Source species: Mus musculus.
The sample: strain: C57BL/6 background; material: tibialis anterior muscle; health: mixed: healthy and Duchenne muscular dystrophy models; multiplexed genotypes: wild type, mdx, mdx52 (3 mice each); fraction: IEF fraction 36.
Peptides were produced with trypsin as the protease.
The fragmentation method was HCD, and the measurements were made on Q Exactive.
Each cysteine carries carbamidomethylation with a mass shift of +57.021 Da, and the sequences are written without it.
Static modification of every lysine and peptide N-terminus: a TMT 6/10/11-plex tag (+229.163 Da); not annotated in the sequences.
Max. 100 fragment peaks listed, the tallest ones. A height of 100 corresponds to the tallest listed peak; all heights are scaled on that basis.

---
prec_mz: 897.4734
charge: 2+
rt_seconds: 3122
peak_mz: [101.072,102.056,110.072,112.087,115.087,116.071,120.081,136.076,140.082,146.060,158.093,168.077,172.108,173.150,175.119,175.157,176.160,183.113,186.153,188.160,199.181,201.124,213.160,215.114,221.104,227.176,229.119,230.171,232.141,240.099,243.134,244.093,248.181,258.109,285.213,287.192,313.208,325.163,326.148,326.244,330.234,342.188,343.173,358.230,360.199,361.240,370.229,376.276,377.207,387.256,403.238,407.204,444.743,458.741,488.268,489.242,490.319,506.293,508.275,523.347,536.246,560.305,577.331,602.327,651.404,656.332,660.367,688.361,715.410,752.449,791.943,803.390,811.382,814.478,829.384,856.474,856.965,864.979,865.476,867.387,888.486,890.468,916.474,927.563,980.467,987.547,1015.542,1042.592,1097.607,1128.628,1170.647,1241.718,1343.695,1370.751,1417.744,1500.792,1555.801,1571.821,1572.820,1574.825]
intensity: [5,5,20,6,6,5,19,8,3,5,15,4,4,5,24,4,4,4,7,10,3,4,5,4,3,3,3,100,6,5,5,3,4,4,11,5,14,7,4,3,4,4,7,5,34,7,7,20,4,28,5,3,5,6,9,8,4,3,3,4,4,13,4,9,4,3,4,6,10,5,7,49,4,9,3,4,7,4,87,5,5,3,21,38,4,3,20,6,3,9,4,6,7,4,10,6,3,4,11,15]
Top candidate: M(+15.99)GW(+3.99)QDIVLLEQGR (90%)
Modifications: oxidation on M1 and oxidation to kynurenine on W3
Chemical formula: C75[13C]4H129N20[15N]O24S
Calculated monoisotopic mass: 1792.9345 Da
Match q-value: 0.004
Source protein: Pyruvate dehydrogenase phosphatase regulatory subunit, mitochondrial (Pdpr, Q7TSQ8)
Location: 63-75
Explained peaks: 175.119 y1, 232.141 y2, 360.199 y3, 489.242 y4, 602.327 y5, 715.410 y6, 814.478 y7, 927.563 y8, 1042.592 y9, 1170.647 y10, 1417.744 y12, 377.207 b1, 867.387 b5, 980.467 b6, 158.093 y1-NH3, 215.114 y2-NH3, 342.188 y3-H2O, 343.173 y3-NH3, 1343.695 y11-NH3, 370.229 b2-CH4SO, 560.305 b3-CH4SO, 688.361 b4-CH4SO, 803.390 b5-CH4SO, 916.474 b6-CH4SO, 1015.542 b7-CH4SO, 1128.628 b8-CH4SO, 1241.718 b9-CH4SO, 1370.751 b10-CH4SO, 865.476 parent-CH4SO(2+), 326.244 internal IVL, 101.072 Q immonium, 102.056 E immonium, 112.087 R-NH3 immonium, 230.171 whole tag